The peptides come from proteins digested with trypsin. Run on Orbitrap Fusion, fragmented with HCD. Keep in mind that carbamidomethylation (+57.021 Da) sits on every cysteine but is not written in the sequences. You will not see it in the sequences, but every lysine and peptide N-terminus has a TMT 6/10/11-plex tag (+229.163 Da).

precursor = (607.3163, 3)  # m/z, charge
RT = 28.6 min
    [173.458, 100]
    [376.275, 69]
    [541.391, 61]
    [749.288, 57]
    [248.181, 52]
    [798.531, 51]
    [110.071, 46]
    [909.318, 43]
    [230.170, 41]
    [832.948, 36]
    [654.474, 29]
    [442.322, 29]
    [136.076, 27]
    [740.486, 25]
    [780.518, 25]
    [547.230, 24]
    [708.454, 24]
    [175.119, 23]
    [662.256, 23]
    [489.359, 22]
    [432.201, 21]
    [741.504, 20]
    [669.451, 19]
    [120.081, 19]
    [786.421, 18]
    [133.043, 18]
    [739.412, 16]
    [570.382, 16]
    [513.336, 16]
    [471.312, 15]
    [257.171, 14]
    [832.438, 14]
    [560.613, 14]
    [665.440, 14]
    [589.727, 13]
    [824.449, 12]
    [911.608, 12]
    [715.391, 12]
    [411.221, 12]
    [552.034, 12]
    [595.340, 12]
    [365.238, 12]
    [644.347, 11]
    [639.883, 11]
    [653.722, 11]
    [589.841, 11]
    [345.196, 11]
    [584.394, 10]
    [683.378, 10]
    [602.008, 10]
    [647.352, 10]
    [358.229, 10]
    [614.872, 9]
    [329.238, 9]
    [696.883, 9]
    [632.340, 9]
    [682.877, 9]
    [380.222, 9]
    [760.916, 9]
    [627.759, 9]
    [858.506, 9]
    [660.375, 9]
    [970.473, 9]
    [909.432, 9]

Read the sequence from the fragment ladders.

The neutral mass is 1818.927 Da for the 3+ precursor at m/z 607.3163.

y series read C-terminus first; origin at water plus a proton (19.018):
y1 175.119: +156.101 = R
y3 432.201: +257.082 = possibly C(+57.02) + P, or E + Q (order not shown)
y4 547.230: +115.029 = D
y5 662.256: +115.026 = tentatively D
y6 749.288: +87.032 = S
y7 909.318: +160.030 = C(+57.02)
From the last y ion to the whole peptide (MH+): 910.62 = an open gap

Beginning at a proton (1.007), read the b ions from the N-terminus:
b1 329.238: +328.231 = V with the terminal +229.16
b2 442.322: +113.084 = L/I
b3 541.391: +99.069 = V
b4 654.474: +113.083 = L/I
b5 741.504: +87.030 = S
b6 798.531: +57.027 = G
b7 911.608: +113.077 = L/I

Partial sequence: VLVLSGLCS[115.026]D[257.082]R. L stands for leucine or isoleucine, which have the same mass.

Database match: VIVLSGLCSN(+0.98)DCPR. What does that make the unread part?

N(+0.98) weighs 115.027, for the gap of 115.026.
C(+57.02)P weighs 257.083, for the gap of 257.082.
Total: 1818.917 Da calculated, 1818.927 Da from the precursor.

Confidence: confident
Labelled peaks: 133.043 -> immonium C(cam), 175.119 -> y1, 230.170 -> tag ion, 329.238 -> b1, 432.201 -> y3, 442.322 -> b2, 541.391 -> b3, 547.230 -> y4, 654.474 -> b4, 662.256 -> y5, 741.504 -> b5, 749.288 -> y6, 780.518 -> b6-H2O, 798.531 -> b6, 909.318 -> y7, 911.608 -> b7